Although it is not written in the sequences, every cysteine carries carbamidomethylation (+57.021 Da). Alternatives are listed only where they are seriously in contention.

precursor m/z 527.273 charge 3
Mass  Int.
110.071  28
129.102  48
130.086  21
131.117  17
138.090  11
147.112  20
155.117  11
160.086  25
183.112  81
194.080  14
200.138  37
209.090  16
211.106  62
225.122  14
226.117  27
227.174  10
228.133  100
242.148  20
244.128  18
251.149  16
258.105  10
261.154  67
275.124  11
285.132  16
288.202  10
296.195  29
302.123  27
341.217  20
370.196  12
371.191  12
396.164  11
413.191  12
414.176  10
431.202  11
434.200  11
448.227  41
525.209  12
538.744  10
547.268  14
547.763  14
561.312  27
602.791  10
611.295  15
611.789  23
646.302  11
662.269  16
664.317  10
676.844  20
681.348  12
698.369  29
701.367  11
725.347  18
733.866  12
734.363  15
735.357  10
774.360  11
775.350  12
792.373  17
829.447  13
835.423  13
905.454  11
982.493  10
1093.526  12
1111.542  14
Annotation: 147.112: y1 +K | 448.227: y3 +WN[Deamidated] | 561.312: y4 +L | 698.369: y5 +H | 835.423: y6 +H | 982.493: y7 +F | 1111.542: y8 +E | 676.844: y10++ +LQ | 733.866: y11++ +N | 228.133: b2 +LN | 341.217: b3 +L | 129.102: y1-H2O | 130.086: y1-NH3 | 244.128: y2-H2O | 681.348: y5-NH3 | 1093.526: y8-H2O | 547.268: y8-H2O++ | 547.763: y8-NH3++ | 611.295: y9-H2O++ | 611.789: y9-NH3++ | 725.347: y11-NH3++ | 211.106: b2-NH3 | 200.138: a2 | 251.149: internal-HL | 275.124: internal-HH | 414.176: internal-EFH | 110.071: H immonium | 734.363: y11++ isotope
Peptide: LNLQEFHHLWN[Deamidated]K (confidence 0.90)
PTMs: deamidation on N11; Elemental formula: C74H106N20O19; Calculated mass: 1578.7943 Da; Share of listed intensity explained: 52%; Protein match: Calpain-3 (CAPN3, P20807); Position in protein: 712-723; Taxon: Homo sapiens; Residues whose order the peaks leave open: W10-N11

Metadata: Species of origin: Homo sapiens. Peptides were generated by digestion with trypsin. Fragmentation: HCD.